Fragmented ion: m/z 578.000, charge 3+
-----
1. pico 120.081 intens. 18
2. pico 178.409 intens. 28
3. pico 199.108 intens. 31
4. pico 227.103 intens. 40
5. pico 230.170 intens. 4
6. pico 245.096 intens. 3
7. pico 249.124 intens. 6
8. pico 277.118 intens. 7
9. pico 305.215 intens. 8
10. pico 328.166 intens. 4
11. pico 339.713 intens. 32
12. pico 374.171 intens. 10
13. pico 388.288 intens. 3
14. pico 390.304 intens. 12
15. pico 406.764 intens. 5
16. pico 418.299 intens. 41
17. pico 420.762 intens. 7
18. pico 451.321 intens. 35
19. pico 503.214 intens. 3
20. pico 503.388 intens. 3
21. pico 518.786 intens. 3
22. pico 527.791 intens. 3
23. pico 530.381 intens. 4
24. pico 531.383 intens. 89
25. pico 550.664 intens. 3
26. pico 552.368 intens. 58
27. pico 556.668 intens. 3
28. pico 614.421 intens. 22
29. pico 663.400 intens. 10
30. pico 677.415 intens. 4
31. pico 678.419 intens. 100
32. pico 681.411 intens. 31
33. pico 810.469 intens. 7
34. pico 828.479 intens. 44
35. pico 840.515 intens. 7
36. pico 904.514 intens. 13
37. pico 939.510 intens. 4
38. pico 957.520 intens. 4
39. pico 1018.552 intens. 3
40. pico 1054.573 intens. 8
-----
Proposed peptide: [TMTpro]-IIM[Oxidation]PEFETK[TMTpro]
Probability correct: 0.99
Also possible: none
Monoisotopic mass: 1730.9774 Da; Bonds covered: 8 of 8; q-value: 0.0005; From protein: Tyrosine-protein phosphatase non-receptor type 11 (PTPN11, Q06124); Organism: Homo sapiens; Observed mass: 1730.978 Da
Fragment ions: immonium F (120.081) | int. PE-CO (199.108) | int. PE (227.103) | int. M[Oxidation]P (245.096) | int. EF-CO (249.124) | int. EF (277.118) | cleaved tag (305.215) | int. PEF (374.171) | a1 (390.304) | b1 (418.299) | y1 (451.321) | int. PEFE (503.214) | a2 (503.388) | y6-H2O++ (518.786) | y6++ (527.791) | b2 (531.383) | y2 (552.368) | parent-CH4SO+++ (556.668) | b3-CH4SO (614.421) | y3-H2O (663.400) | b3 (678.419) | y3 (681.411) | y4-H2O (810.469) | y4 (828.479) | b5-CH4SO (840.515) | b5 (904.514) | y5-H2O (939.510) | y5 (957.520) | y6 (1054.573)

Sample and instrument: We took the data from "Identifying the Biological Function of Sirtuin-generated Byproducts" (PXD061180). Sampled organism(s): Homo sapiens. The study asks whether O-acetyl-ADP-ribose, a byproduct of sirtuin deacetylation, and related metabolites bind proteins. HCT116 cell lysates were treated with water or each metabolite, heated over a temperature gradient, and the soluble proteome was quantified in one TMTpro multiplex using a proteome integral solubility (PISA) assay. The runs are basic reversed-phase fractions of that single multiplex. HCT116 NP-40 lysates treated 30 min with 1 mM metabolite or water, heated 48-58 °C, soluble fraction pooled, SP3 trypsin/LysC digestion, TMTpro labelling, basic RP fractionation (12 fractions), nanoLC-MS/MS on Orbitrap Fusion Lumos, HCD MS2. Sample conditions: strain: HCT116; material: cell lysate; extract: soluble fraction after 48-58 °C heat gradient; multiplexed treatments: water control, O-acetyl-ADP-ribose, ADP-ribose, nicotinamide, NAD, AMP (1 mM each). Digestion of the proteins employed trypsin. MS/MS on Orbitrap Fusion Lumos, fragmentation by HCD.